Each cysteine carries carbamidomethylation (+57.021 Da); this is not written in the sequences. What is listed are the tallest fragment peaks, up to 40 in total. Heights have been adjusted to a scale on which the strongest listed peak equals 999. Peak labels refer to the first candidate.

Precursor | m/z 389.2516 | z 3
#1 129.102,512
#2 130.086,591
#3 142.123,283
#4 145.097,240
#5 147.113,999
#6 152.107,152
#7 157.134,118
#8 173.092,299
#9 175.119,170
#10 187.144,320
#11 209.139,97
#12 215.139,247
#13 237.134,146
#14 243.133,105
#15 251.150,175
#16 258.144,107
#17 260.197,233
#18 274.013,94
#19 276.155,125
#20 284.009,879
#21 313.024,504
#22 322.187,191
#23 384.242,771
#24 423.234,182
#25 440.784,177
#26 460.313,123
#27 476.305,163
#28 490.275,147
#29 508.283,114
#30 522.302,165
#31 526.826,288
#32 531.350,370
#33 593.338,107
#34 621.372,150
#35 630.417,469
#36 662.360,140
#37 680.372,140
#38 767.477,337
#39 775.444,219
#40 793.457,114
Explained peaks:
147.11,y1 +K
260.20,y2 +I
187.14,y3++ +L
460.31,y4 +S
531.35,y5 +A
630.42,y6 +V
767.48,y7 +H
384.24,y7++
440.78,y8++ +L
476.31,y9++ +A
526.83,y10++ +T
215.14,b2 +LT
793.46,b8
129.10,y1-H2O
130.09,y1-NH3
775.44,b8-H2O
145.10,int TA-CO
173.09,int TA
209.14,int HV-CO
237.13,int HV
251.15,int LH
258.14,int VAS
322.19,int ALH
423.23,int TALH
Assignment: LTALHVASLIK (prob. 99%)
PTMs: none
Precursor mass error: +8.5 ppm
Share of listed intensity explained: 68%
Bond coverage: 10 of 10
From protein: Aldehyde dehydrogenase 1A1 (ALDH1A1, P00352)
Position in protein: 200-210
Species: Homo sapiens
Measured neutral mass: 1164.733 Da
Residues the ladder does not order: none

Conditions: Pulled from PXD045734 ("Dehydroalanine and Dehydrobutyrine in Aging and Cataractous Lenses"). In terms of species, the sample is from Homo sapiens. Lens regions homogenized and split into water-soluble, urea-soluble and urea-insoluble fractions; reduced, alkylated, trypsin-digested, STAGE-tip cleaned; nanoLC C18 90-min gradient, Q Exactive Plus, data-dependent HCD MS/MS. Sample conditions: material: lens fiber cells; extract: urea-insoluble fraction; lens region: cortex. Protein cleavage by trypsin. Peptides were fragmented with HCD.